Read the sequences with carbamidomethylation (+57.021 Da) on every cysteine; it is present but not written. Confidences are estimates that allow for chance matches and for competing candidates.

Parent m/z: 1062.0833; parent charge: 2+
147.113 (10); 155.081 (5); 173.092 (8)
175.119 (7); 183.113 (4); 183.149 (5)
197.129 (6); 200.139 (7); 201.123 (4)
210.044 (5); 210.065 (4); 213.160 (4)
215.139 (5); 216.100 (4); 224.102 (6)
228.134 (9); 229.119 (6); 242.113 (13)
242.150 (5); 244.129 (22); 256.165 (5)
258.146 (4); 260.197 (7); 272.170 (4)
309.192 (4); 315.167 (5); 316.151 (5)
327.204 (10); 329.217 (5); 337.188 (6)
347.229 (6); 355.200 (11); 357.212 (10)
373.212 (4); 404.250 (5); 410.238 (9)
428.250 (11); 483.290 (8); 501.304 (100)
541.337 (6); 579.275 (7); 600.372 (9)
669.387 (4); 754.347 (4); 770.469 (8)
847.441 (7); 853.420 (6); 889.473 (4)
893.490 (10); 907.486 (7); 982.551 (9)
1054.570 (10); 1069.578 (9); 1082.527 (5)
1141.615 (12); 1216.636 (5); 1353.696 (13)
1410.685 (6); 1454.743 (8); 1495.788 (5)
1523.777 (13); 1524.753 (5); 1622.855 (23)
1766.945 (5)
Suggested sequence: TAALALQTHFSPDGIVPGSLK - 99%
Elemental formula: C96H155N25O29
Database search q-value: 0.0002
Species: Caenorhabditis elegans
Neutral mass: 2122.152 Da
Peak assignments: 147.113 -> y1 | 260.197 -> y2 | 347.229 -> y3 | 404.250 -> y4 | 501.304 -> y5 | 600.372 -> y6 | 770.469 -> y8 | 982.551 -> y10 | 1069.578 -> y11 | 1216.636 -> y12 | 1454.743 -> y14 | 1766.945 -> y17 | 173.092 -> b2 | 244.129 -> b3 | 357.212 -> b4 | 428.250 -> b5 | 541.337 -> b6 | 669.387 -> b7 | 907.486 -> b9 | 1054.570 -> b10 | 1141.615 -> b11 | 1353.696 -> b13 | 1410.685 -> b14 | 1523.777 -> b15 | 1622.855 -> b16 | 329.217 -> y3-H2O | 483.290 -> y5-H2O | 155.081 -> b2-H2O | 410.238 -> b5-H2O | 889.473 -> b9-H2O | 1495.788 -> a15 | 183.113 -> internal SL-H2O | 197.129 -> internal VP | 201.123 -> internal SL | 213.160 -> internal IV | 224.102 -> internal PGS-H2O | 242.113 -> internal PGS | 242.150 -> internal LQ | 256.165 -> internal AAL | 258.146 -> internal GSL | 327.204 -> internal AALA | 355.200 -> internal PGSL

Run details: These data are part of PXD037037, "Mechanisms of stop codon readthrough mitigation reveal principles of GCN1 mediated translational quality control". Organisms in this study: Caenorhabditis elegans and Homo sapiens. Digestion enzyme: trypsin. The spectra come from Q Exactive HF, and fragmentation was by HCD.